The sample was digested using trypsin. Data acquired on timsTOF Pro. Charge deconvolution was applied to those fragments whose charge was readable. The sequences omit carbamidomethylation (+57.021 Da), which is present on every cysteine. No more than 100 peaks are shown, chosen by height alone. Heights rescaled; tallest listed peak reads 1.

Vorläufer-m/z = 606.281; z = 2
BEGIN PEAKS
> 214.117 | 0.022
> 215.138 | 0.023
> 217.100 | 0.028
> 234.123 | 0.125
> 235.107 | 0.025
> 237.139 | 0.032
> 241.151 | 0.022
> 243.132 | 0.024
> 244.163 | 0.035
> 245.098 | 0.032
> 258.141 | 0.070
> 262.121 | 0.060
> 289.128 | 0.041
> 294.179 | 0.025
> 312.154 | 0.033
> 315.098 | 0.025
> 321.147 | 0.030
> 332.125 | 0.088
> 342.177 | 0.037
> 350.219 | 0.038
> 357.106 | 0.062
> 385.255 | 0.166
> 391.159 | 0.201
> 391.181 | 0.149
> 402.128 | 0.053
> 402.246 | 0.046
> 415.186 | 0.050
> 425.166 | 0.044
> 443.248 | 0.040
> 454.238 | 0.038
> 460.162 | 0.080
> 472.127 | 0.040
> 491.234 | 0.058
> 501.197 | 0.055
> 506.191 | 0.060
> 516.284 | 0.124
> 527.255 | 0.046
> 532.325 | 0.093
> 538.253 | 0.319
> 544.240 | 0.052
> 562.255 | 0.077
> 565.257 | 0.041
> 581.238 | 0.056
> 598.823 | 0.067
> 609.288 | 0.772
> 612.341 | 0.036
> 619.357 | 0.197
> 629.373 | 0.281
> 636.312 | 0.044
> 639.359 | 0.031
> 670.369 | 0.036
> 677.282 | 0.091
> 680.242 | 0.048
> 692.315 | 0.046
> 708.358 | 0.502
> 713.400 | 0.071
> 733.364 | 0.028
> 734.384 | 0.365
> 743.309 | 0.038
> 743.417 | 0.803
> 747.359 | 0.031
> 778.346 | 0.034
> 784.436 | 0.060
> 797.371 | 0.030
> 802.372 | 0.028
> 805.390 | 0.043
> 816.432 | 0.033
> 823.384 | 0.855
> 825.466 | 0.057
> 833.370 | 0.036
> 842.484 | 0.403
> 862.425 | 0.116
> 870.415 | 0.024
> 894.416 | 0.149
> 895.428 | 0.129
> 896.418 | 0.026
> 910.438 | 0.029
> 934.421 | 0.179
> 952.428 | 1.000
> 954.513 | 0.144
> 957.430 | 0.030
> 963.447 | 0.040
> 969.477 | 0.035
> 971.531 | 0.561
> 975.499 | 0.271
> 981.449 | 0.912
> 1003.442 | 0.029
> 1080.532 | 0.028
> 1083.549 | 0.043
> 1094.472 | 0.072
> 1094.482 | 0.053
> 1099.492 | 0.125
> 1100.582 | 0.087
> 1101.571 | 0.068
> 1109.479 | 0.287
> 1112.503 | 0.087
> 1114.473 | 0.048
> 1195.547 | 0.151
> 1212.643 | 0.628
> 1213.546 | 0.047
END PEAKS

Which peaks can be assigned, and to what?
y3+ = 385.255, y8++ = 491.234, y4+ = 532.325, y5+ = 619.357, b6+ = 680.242, y6+ = 734.384, y7+ = 894.416, y8-H2O+ = 963.447, y8+ = 981.449, y9-H2O+ = 1094.472, y9+ = 1112.503

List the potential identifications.
1) VMSCDSFPIR (99%)

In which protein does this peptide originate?
Zinc finger CCCH-type antiviral protein 1 (ZC3HAV1, Q7Z2W4), residues 578 to 587.